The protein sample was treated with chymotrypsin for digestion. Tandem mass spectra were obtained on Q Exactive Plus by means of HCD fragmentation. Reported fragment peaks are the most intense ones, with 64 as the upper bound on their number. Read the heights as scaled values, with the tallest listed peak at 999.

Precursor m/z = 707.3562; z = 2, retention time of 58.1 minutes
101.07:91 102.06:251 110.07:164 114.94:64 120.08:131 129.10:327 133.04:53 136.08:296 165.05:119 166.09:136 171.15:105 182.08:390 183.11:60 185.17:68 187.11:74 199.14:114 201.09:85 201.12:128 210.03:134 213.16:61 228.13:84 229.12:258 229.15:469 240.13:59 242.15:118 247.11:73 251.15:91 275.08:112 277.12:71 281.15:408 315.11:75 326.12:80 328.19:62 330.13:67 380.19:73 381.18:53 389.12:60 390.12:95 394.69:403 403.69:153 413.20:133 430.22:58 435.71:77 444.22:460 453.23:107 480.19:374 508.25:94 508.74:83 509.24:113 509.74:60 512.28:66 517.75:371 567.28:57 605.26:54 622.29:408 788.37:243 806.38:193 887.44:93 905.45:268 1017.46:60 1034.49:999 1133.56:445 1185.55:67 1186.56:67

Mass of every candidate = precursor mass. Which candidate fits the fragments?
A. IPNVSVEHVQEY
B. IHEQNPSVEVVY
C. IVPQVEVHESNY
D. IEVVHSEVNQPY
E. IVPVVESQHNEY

B (IHEQNPSVEVVY). Matched b and y ions stand at 1 for A, 14 for B, 2 for C, 1 for D and 2 for E.

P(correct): 99%
Peaks accounted for: 101.07 imm(Q), 102.06 imm(E), 110.07 imm(H), 136.08 imm(Y), 171.15 internal VV-CO, 182.08 y1, 187.11 internal SV, 199.14 internal VV, 201.12 internal VE-CO, 229.12 internal VE, 251.15 b2, 281.15 y2, 328.19 internal VEV, 380.19 b3, 394.69 b7-H2O^2, 403.69 b7^2, 444.22 b8-H2O^2, 453.23 b8^2, 508.25 b4, 508.74 b9-H2O^2, 517.75 b9^2, 567.28 b10^2, 605.26 b5-NH3, 622.29 b5, 788.37 b7-H2O, 806.38 b7, 887.44 b8-H2O, 905.45 b8, 1017.46 b9-NH3, 1034.49 b9, 1133.56 b10